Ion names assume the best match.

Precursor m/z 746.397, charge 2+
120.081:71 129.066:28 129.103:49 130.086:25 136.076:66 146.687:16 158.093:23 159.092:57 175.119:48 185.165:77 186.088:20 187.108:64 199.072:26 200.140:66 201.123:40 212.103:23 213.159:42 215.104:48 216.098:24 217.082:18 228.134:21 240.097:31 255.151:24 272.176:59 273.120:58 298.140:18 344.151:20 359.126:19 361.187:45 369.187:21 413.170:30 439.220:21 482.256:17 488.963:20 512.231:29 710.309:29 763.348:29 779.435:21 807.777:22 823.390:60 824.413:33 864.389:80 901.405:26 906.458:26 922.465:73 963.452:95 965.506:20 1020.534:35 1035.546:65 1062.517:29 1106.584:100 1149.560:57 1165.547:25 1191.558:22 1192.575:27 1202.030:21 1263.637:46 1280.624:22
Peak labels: 136.076: Y immonium, 158.093: y1-17, 175.119: y1, 273.120: b3, 361.187: y3, 710.309: y6, 823.390: y7, 922.465: y8, 1035.546: y9, 1106.584: y10
Proposed sequence: SANIALVLYADGER, near certain, 99%
PTMs: none | Formula: C65H106N18O22 | Calculated monoisotopic mass: 1490.7729 Da | Bond coverage: 8 of 13 | Precursor neutral mass: 1490.779 Da | Residues whose order the peaks leave open: S1-N3, Y9-D11, G12-E13

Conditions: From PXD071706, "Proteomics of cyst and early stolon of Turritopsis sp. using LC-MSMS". Experimental condition: organism: Turritopsis sp; material: cyst; treatment: mechanical injury. Proteins were subjected to digestion with trypsin. Data were collected with HCD fragmentation on LTQ Orbitrap.